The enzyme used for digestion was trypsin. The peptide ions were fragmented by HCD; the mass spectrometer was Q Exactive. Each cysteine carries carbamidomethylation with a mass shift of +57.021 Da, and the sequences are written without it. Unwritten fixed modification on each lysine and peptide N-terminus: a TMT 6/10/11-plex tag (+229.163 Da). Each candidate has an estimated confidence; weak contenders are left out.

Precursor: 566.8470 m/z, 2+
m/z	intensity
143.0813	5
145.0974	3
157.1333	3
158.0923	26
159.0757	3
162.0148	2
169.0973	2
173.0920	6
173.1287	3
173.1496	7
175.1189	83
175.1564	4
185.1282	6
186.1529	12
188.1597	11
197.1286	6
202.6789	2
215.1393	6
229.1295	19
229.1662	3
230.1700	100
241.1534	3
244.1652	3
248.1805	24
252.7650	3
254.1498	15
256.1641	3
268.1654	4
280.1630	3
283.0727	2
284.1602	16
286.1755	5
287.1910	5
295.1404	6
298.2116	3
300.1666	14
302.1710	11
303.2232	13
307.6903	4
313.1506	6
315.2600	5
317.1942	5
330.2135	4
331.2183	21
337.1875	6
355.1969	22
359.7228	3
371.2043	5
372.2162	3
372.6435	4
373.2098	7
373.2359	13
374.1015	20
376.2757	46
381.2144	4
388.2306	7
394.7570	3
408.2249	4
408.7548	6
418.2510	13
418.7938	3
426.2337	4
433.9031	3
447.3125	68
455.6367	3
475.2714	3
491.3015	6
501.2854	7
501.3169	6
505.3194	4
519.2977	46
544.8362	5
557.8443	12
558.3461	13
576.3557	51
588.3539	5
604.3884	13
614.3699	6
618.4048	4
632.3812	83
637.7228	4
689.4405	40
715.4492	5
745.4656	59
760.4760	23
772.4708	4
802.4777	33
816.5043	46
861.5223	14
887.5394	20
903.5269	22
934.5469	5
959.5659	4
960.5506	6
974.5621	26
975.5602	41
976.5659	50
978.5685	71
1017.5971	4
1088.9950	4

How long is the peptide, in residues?
It has 9 residues.

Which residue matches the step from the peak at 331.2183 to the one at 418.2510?
For a gap of 87.0327, the match is serine (S), with residue mass 87.0320.

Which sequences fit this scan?
- TSTILAAAR: almost certain, 99%

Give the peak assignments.
m/z 158.09: y1-NH3
m/z 175.12: y1
m/z 229.13: y2-NH3
m/z 230.17: whole tag
m/z 256.16: int. LAA
m/z 284.16: int. STI-H2O
m/z 298.21: int. ILA
m/z 300.17: y3-NH3
m/z 302.17: int. STI
m/z 303.22: a1
m/z 317.19: y3
m/z 331.22: b1
m/z 371.20: y4-NH3
m/z 388.23: y4
m/z 418.25: b2
m/z 491.30: a3
m/z 501.29: b3-H2O
m/z 501.32: y5
m/z 519.30: b3
m/z 557.84: parent-H2O^2
m/z 558.35: parent-H2O^2 13C
m/z 604.39: a4
m/z 614.37: b4-H2O
m/z 632.38: b4
m/z 715.45: y7
m/z 745.47: b5
m/z 802.48: y8
m/z 816.50: b6
m/z 887.54: b7

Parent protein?
Replication factor C subunit 4 (RFC4, P35249), residues 85 to 93.